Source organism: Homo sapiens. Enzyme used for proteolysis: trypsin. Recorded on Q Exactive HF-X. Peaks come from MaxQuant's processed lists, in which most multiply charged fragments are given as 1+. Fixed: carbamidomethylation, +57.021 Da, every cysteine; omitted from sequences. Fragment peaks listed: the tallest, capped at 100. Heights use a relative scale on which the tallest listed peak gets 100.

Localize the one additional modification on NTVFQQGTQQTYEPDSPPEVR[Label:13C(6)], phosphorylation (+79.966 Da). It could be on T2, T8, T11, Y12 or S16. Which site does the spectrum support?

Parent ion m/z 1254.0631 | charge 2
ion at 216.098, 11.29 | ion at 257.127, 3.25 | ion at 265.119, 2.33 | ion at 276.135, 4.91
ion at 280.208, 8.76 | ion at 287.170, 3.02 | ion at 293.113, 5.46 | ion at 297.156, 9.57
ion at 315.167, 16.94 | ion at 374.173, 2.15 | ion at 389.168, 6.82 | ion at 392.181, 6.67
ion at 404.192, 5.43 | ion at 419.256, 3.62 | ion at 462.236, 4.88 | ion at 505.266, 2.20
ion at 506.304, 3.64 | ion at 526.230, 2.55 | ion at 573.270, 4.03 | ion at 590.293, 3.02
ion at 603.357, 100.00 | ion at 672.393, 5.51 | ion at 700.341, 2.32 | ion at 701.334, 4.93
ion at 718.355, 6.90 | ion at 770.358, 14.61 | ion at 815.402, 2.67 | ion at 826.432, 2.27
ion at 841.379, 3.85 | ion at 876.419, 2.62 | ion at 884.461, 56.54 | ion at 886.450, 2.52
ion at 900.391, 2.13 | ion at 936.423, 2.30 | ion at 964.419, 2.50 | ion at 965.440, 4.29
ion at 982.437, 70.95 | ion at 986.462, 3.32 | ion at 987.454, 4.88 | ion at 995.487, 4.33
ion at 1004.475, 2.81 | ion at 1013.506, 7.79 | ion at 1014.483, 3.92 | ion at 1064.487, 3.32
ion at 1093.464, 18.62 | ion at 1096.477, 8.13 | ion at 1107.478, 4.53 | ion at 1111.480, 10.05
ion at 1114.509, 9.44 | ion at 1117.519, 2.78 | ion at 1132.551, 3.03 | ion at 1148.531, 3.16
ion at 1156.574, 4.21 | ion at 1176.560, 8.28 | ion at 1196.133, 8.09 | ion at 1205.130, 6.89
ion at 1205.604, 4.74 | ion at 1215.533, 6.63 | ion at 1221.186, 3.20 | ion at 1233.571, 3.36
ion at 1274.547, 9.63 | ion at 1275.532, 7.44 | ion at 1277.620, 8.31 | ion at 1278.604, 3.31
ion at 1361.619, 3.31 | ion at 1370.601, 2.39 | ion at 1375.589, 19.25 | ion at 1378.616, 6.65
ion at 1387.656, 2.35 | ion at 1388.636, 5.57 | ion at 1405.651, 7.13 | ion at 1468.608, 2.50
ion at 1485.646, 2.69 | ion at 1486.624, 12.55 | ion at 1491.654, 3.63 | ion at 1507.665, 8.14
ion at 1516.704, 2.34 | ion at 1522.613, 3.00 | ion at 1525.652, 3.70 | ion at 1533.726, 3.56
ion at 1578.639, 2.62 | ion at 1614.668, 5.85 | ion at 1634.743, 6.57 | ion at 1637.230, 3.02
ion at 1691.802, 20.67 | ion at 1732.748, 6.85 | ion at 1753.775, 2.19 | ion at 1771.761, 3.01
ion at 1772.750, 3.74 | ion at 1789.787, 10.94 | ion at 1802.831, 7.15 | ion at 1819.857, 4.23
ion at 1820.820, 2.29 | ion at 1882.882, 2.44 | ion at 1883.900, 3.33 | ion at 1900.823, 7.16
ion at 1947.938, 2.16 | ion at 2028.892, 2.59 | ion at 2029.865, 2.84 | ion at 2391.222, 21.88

It is on S16, making the peptide NTVFQQGTQQTYEPDS[Phospho]PPEVR[Label:13C(6)]. A fit to y6 at 770.358, y8 at 982.437 and y9 at 1111.480 is obtained with S16 and not with Y12. Agreement with y6 at 770.358, y8 at 982.437 and y9 at 1111.480 is found for S16 but not for T11. S16 accounts for y6 at 770.358, y8 at 982.437 and y11 at 1375.589, which T8 cannot do.

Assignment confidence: very high
Assignments: 216.098 (b2), 257.127 (internal QQ), 265.119 (internal TY), 276.135 (internal FQ), 280.208 (y2), 287.170 (a3), 293.113 (internal YE), 297.156 (b3-H2O), 315.167 (b3), 404.192 (internal FQQ), 462.236 (b4), 506.304 (y4), 573.270 (b5-NH3), 590.293 (b5), 603.357 (y5), 700.341 (b6-H2O), 701.334 (b6-NH3), 718.355 (b6), 770.358 (y6), 876.419 (b8), 884.461 (y8-H3PO4), 964.419 (y8-H2O), 982.437 (y8), 986.462 (b9-H2O), 987.454 (b9-NH3), 1004.475 (b9), 1013.506 (y9-H3PO4), 1093.464 (y9-H2O), 1111.480 (y9), 1132.551 (b10), 1176.560 (y10-H3PO4), 1274.547 (y10), 1277.620 (y11-H3PO4), 1375.589 (y11), 1485.646 (y12-H2O), 1486.624 (y12-NH3), 1533.726 (y13-H3PO4), 1614.668 (y13-NH3), 1691.802 (y15-H3PO4), 1732.748 (y14), 1771.761 (y15-H2O), 1772.750 (y15-NH3), 1789.787 (y15), 1819.857 (y16-H3PO4), 1900.823 (y16-NH3), 1947.938 (y17-H3PO4)